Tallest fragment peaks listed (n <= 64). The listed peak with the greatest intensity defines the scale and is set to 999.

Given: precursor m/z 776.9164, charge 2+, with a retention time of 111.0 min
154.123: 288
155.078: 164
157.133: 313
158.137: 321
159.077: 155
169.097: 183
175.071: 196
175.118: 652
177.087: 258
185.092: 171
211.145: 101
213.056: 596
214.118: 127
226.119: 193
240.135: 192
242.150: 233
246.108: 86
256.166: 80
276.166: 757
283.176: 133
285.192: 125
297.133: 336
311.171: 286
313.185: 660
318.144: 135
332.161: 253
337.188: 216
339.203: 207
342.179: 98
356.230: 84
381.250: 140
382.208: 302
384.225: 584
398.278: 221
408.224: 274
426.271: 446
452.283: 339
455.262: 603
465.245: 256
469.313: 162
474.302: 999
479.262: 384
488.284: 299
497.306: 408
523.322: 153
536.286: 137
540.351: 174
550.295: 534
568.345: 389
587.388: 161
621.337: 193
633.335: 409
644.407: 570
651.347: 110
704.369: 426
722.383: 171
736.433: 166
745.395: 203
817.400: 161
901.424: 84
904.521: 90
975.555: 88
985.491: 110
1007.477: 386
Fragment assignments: {"y(2)": 177.087, "y(10)": 817.400, "y(12)": 985.491, "b(3)": 256.166, "b(4)": 313.185, "b(5)": 426.271, "b(6)": 497.306, "b(7)": 568.345, "b(9)": 736.433, "b(11)": 904.521, "b(12)": 975.555, "y(2)-H2O": 159.077, "y(3)-H2O": 246.108, "a(4)": 285.192, "a(5)": 398.278, "a(6)": 469.313, "a(7)": 540.351}
Sequence: AAIGLAAPAPAAAATASSA
ID confidence: 99%
Lower-ranked matches: -
Modified residues: none; Elemental formula: C67H113N19O23; Mass error: -4.8 ppm; Bond coverage: 9 of 18; Residues the ladder does not order: A1-I3, P8-A9, P10-A11, A13-S17, S18-A19

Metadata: The biological source of the sample is Chlamydomonas reinhardtii. The enzyme used for digestion was trypsin. Data were collected on Q Exactive HF.